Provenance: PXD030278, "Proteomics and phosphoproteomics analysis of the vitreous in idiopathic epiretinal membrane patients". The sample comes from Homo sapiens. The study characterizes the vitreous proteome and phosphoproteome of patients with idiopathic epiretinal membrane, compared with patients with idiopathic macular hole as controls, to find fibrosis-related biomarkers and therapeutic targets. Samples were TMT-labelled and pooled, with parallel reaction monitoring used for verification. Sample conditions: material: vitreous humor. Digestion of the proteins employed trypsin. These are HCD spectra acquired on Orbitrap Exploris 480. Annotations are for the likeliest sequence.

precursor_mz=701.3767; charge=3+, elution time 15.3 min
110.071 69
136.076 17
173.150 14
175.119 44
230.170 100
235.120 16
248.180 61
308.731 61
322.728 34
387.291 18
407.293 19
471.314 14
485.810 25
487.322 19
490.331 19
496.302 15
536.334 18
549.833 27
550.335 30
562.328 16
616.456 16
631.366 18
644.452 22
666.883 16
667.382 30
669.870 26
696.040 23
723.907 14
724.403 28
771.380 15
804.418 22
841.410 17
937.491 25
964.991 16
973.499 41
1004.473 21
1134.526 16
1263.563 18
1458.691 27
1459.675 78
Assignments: 230.170: intact tag | 110.071: imm. H | 175.119: y1 | 550.335: b5++ iso1 | 549.833: b5++ | 1004.473: y8 | 631.366: b6++ | 136.076: imm. Y | 841.410: y7 | 666.883: b7++ | 496.302: y4 | 723.907: b8++
What it could be:
* [TMT6plex]-K[TMT6plex]PVE[Carbamidomethyl]EYANC[Carbamidomethyl]HLAR: 0.35
* [TMT6plex]-K[TMT6plex]PVEE[Carbamidomethyl]YANC[Carbamidomethyl]HLAR: 0.35
* other: 0.30
Localization is not certain.
Neutral mass: 2101.108 Da